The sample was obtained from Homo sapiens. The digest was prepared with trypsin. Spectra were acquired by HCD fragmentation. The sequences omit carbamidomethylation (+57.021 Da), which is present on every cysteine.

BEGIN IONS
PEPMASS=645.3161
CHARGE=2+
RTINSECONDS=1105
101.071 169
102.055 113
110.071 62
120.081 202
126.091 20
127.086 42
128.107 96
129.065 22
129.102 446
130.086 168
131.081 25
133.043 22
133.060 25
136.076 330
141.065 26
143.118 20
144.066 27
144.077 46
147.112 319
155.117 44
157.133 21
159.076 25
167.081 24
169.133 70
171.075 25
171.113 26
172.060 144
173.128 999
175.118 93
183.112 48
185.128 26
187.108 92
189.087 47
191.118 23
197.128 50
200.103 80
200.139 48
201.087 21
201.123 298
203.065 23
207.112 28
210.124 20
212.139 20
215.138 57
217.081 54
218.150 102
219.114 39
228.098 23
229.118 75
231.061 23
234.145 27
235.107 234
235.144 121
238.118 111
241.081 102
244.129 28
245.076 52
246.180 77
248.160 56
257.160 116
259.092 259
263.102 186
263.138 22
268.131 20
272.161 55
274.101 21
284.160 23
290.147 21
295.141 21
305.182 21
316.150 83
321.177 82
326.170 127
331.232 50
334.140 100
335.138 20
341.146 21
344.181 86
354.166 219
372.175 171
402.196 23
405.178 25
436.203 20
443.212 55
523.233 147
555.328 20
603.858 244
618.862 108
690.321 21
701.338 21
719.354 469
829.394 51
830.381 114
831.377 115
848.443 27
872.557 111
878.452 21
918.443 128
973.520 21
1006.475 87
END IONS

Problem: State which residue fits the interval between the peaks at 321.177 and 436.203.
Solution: Delta = 115.026; match: aspartate (D) (residue mass 115.027).

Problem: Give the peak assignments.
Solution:
101.071,imm Q
102.055,imm E
129.102,y1-H2O
130.086,y1-NH3
144.066,a1
147.112,y1
172.060,b1
234.145,y2
241.081,b2-H2O
259.092,b2
272.161,int SLA
284.160,int PVS
321.177,y3
344.181,a3
354.166,b3-H2O
372.175,b3
436.203,y4
443.212,b4
523.233,y5
719.354,y7
830.381,y8-NH3
831.377,y8-NH3 iso1
918.443,y9

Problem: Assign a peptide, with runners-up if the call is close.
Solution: {"(+42.01)-ESLAQPVSDSSK": "99%"}

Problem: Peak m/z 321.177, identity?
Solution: m/z 321.177 is y3: the last 3 residues (SSK), charge 1+.

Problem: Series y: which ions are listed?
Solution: y1, y2, y3, y4, y5, y7 and y9.

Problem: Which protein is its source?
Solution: Microtubule-associated protein 6 (MAP6, Q96JE9), residues 439 to 450.

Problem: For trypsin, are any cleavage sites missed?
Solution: None.